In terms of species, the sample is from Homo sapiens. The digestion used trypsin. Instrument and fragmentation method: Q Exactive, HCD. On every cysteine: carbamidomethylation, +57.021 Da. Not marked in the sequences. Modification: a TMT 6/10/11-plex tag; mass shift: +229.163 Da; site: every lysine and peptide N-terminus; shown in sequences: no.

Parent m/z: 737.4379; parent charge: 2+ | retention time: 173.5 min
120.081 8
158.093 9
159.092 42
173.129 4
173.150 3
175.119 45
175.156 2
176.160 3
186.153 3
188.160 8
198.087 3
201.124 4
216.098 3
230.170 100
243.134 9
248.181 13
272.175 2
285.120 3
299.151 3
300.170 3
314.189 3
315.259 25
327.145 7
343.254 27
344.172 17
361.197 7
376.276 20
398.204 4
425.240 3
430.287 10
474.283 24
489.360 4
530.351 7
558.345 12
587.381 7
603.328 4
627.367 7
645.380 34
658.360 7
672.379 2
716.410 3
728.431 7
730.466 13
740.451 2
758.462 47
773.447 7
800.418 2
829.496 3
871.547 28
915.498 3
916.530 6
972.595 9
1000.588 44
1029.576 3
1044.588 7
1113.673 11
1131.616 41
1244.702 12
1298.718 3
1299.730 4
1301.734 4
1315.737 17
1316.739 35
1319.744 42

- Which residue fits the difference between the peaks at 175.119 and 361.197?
  A gap of 186.078 fits tryptophan (W), residue mass 186.079.

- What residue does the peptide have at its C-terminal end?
  Residue: arginine (R).

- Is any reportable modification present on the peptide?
  No, none to report.

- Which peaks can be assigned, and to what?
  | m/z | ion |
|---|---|
| 158.093 | y1-NH3 |
| 159.092 | imm(W) |
| 173.129 | internal-SL-CO |
| 175.119 | y1 |
| 198.087 | internal-SQ-H2O |
| 201.124 | internal-SL |
| 216.098 | internal-SQ |
| 230.170 | cleaved tag |
| 243.134 | internal-LE |
| 272.175 | internal-LW-CO |
| 300.170 | internal-LW |
| 315.259 | a1 |
| 343.254 | b1 |
| 344.172 | y2-NH3 |
| 361.197 | y2 |
| 430.287 | b2 |
| 474.283 | y3 |
| 530.351 | a3 |
| 558.345 | b3 |
| 603.328 | y4 |
| 627.367 | b4-H2O |
| 645.380 | b4 |
| 716.410 | y5 |
| 728.431 | parent-H2O++ |
| 730.466 | a5 |
| 740.451 | b5-H2O |
| 758.462 | b5 |
| 829.496 | y6 |
| 871.547 | b6 |
| 916.530 | y7 |
| 972.595 | a7 |
| 1000.588 | b7 |
| 1044.588 | y8 |
| 1113.673 | b8 |
| 1131.616 | y9 |

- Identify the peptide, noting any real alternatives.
  * LSQSLLELWR [secure]

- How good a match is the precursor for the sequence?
  Using the theoretical m/z of 737.4350, one obtains an error of +4.0 ppm.